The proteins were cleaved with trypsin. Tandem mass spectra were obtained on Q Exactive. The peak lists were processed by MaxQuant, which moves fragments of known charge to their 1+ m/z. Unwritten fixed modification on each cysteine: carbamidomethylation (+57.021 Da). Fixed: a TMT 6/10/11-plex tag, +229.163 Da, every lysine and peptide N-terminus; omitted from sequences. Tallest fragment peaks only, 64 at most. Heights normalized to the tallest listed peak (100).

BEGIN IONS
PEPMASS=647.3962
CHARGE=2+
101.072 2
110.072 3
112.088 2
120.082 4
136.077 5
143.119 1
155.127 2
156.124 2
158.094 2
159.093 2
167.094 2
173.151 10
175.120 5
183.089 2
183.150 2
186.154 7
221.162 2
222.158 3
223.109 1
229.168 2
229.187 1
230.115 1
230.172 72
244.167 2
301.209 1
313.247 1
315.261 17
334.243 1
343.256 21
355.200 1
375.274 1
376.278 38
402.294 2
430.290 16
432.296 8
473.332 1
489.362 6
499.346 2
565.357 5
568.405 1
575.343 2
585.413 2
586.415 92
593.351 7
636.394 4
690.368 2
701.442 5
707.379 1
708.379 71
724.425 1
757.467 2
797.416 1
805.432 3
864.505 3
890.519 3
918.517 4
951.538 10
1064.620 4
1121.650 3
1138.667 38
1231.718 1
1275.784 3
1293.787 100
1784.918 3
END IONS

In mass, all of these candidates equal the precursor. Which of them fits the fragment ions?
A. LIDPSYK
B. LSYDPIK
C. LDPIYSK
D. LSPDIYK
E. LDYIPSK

The peptide is LSYDPIK (B). The counts of b and y ions that match are 4 for A, 12 for B, 4 for C, 6 for D and 4 for E.

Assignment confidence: 0.90
Not ruled out: LSYDPLK: 0.10
Peaks accounted for for the leading candidate:
m/z 136.08: Imm-Y
m/z 230.17: whole tag
m/z 315.26: a1
m/z 343.26: b1
m/z 376.28: y1
m/z 402.29: a2
m/z 430.29: b2
m/z 489.36: y2
m/z 565.36: a3
m/z 568.41: y3-H2O
m/z 575.34: b3-H2O
m/z 586.42: y3
m/z 593.35: b3
m/z 690.37: b4-H2O
m/z 701.44: y4
m/z 708.38: b4
m/z 805.43: b5
m/z 864.51: y5
m/z 890.52: a6
m/z 918.52: b6
m/z 951.54: y6
m/z 1293.79: precursor